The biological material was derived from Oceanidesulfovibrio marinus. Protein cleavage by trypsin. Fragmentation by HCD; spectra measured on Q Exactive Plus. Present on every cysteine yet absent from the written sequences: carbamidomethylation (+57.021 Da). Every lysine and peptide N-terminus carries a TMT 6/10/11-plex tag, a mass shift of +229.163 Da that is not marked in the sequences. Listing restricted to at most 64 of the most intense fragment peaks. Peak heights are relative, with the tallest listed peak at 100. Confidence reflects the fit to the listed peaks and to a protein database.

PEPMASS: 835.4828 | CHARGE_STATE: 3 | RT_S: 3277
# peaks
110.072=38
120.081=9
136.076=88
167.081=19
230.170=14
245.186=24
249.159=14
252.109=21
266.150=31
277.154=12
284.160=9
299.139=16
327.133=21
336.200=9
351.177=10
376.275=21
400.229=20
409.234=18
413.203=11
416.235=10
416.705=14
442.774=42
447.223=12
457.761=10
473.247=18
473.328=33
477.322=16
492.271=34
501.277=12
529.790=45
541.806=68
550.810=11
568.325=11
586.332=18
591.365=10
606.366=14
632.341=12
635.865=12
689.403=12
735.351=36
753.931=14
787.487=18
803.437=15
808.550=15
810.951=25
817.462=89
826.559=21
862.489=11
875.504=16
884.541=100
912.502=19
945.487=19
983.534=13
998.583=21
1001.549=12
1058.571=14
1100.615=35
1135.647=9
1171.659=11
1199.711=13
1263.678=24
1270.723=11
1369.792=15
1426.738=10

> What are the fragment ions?
376.275 y1 +K, 477.322 y2 +T, 591.365 y3 +N, 787.487 y5 +PV, 884.541 y6 +P, 442.774 y6^2, 998.583 y7 +N, 1135.647 y8 +H, 568.325 y8^2, 416.235 b2 +AD, 735.351 b5 +GFD, 945.487 b7 +PL, 1058.571 b8 +L, 1171.659 b9 +L, 1270.723 b10 +V, 1369.792 b11 +V, 753.931 b12^2 +H, 810.951 b13^2 +N, 336.200 VVH internal, 351.177 VHN internal, 110.072 imm H, 120.081 imm F, 230.170 cleaved tag

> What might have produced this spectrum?
* ADGFDPLLLVVHNPPVNTK - confident

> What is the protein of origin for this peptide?
Serine/threonine protein phosphatase (E8L03_16395, A0ABX6NLB2), residues 140 to 158; the same sequence is also encoded elsewhere (other genes: 1).

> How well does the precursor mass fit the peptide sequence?
Referenced to the computed m/z of 835.4808, the error is +2.4 ppm.